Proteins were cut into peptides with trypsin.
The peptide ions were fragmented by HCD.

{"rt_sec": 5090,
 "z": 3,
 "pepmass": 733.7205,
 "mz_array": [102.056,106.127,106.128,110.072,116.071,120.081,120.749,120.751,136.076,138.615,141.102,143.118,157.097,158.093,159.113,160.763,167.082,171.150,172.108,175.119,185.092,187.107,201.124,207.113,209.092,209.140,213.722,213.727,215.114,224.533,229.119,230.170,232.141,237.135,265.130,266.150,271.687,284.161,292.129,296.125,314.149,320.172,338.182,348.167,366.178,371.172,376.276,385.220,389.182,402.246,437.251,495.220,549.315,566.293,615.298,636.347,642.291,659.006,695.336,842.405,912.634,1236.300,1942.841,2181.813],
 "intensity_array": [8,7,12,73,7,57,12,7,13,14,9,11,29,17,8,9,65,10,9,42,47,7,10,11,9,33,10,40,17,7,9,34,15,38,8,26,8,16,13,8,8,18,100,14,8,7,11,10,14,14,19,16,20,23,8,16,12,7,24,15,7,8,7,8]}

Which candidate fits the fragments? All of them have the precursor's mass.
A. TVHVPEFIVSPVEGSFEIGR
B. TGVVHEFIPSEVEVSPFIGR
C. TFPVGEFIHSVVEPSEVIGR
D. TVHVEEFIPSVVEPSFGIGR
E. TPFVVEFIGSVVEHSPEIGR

The answer is D. Series b and y, matched ions: 5 for A, 2 for B, 2 for C, 11 for D and 2 for E.

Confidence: 99%
Peak labels:
m/z 175.119: y1
m/z 232.141: y2
m/z 402.246: y4
m/z 549.315: y5
m/z 636.347: y6
m/z 201.124: b2
m/z 338.182: b3
m/z 437.251: b4
m/z 566.293: b5
m/z 695.336: b6
m/z 842.405: b7
m/z 158.093: y1-17
m/z 215.114: y2-17
m/z 385.220: y4-17
m/z 320.172: b3-18
m/z 157.097: internal-PS-28
m/z 159.113: internal-SV-28
m/z 167.082: internal-PS-18
m/z 185.092: internal-PS
m/z 187.107: internal-SV
m/z 209.140: internal-VH-28
m/z 229.119: internal-VE
m/z 237.135: internal-VH
m/z 266.150: internal-PSV-18
m/z 284.161: internal-PSV
m/z 292.129: internal-SFG
m/z 348.167: internal-HVE-18
m/z 366.178: internal-HVE
m/z 389.182: internal-PSFG
m/z 495.220: internal-HVEE
m/z 102.056: immonium E
m/z 110.072: immonium H
m/z 120.081: immonium F